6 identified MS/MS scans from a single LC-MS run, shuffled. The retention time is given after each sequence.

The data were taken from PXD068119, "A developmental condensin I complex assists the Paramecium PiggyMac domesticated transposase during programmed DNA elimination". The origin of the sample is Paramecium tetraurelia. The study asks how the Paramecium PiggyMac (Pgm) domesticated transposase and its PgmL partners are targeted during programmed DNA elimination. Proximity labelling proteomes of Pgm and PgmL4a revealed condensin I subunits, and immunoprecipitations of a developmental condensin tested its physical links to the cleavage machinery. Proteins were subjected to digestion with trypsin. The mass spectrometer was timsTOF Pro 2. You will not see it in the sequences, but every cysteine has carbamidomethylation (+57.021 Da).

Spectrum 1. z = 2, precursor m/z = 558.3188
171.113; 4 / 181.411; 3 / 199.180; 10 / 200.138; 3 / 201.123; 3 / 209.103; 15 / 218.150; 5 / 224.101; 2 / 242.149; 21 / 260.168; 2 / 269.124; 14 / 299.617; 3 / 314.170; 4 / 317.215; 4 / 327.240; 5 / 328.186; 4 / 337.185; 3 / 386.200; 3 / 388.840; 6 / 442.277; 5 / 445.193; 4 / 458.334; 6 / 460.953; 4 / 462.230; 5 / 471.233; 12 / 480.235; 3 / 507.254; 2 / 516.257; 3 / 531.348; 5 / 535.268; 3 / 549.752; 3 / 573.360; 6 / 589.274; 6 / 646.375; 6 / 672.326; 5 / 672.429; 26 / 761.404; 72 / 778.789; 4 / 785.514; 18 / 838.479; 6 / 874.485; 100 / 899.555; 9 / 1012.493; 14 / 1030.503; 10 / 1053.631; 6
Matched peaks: {"y2 +AK": 218.15, "y3 +V": 317.22, "y5 +TI": 531.35, "y6 +D": 646.38, "y7 +D": 761.40, "y8 +I": 874.49, "b3 +AGI": 242.15, "y2-H2O": 200.14, "y2-NH3": 201.12, "int. GI": 171.11, "int. IDDT": 445.19}
Sequence: AGIIDDTIVAK - 0.99
Recorded at 49.2 min

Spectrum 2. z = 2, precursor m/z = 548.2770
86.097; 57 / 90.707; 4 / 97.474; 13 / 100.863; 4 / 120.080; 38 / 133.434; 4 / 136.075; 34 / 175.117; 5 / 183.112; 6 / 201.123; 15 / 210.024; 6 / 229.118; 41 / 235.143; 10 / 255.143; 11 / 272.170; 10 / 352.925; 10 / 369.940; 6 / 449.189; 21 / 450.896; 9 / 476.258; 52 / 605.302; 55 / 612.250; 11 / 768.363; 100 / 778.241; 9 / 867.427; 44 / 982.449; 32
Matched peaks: {"y1 +R": 175.12, "y2 +P": 272.17, "y4 +GF": 476.26, "y5 +E": 605.30, "y6 +Y": 768.36, "y7 +V": 867.43, "y8 +D": 982.45, "b2 +LD": 229.12, "y2-NH3": 255.14, "a2": 201.12, "imm(L/I)": 86.10, "imm(F)": 120.08, "imm(Y)": 136.08}
Sequence: LDVYEGFPR - 0.99
Recorded at 54.1 min

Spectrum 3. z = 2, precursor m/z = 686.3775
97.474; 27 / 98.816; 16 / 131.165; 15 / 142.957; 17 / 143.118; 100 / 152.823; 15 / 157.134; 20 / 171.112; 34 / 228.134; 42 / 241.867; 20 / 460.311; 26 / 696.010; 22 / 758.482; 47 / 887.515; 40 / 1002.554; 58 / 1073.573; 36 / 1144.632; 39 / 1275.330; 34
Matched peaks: {"y4": 460.31, "y7 +GIQ": 758.48, "y8 +E": 887.52, "y9 +D": 1002.55, "y10 +A": 1073.57, "y11 +A": 1144.63, "b2 +GI": 171.11, "b3 +G": 228.13, "a2": 143.12}
Sequence: GIGAADEGIQSILK - 0.99
Recorded at 61.4 min

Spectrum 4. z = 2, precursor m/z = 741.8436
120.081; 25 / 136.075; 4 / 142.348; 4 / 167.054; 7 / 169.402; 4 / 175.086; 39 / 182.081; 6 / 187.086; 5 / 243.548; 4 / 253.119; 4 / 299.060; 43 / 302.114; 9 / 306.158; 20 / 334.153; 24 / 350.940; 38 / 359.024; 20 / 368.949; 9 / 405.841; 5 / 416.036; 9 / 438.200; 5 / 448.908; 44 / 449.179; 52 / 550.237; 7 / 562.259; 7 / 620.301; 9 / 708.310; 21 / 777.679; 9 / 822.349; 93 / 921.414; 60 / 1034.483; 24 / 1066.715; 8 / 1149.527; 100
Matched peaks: {"y4": 550.24, "y6 +GT": 708.31, "y7 +N": 822.35, "y8 +V": 921.41, "y10 +DL": 1149.53, "b2 +FW": 334.15, "b3 +D": 449.18, "b4 +L": 562.26, "a2": 306.16, "int. WD": 302.11, "imm(F)": 120.08}
Sequence: FWDLVNGTCTNR - 0.99
Recorded at 59.2 min

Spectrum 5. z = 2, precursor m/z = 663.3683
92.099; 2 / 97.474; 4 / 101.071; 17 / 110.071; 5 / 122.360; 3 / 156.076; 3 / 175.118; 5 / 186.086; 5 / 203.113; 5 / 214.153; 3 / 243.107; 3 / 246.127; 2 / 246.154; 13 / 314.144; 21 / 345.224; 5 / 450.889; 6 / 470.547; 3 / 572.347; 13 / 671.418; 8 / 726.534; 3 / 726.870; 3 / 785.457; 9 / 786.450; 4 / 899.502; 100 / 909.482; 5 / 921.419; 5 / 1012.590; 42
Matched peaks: {"y1 +R": 175.12, "y2 +A": 246.15, "y3 +V": 345.22, "y5 +NL": 572.35, "y6 +V": 671.42, "y7 +N": 785.46, "y8 +N": 899.50, "y9 +I": 1012.59, "b2 +AN": 186.09, "b3 +Q": 314.14, "int. NQ": 243.11, "imm(Q)": 101.07}
Sequence: ANQINNVNLVAR - 0.99
Recorded at 36.9 min

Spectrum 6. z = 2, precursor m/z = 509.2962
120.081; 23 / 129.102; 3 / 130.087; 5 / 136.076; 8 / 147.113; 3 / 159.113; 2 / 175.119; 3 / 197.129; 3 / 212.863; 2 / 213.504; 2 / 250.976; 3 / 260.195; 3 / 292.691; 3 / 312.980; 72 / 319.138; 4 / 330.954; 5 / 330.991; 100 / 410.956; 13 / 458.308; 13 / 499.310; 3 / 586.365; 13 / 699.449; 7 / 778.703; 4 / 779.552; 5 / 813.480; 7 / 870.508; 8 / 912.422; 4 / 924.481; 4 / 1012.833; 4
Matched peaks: {"y1 +R": 175.12, "y4 +GIL": 458.31, "y5 +Q": 586.37, "y6 +L": 699.45, "y7 +N": 813.48, "y8 +G": 870.51, "b3 +FGN": 319.14, "imm(F)": 120.08}
Sequence: FGNLQGILR - 0.99
Recorded at 55.0 min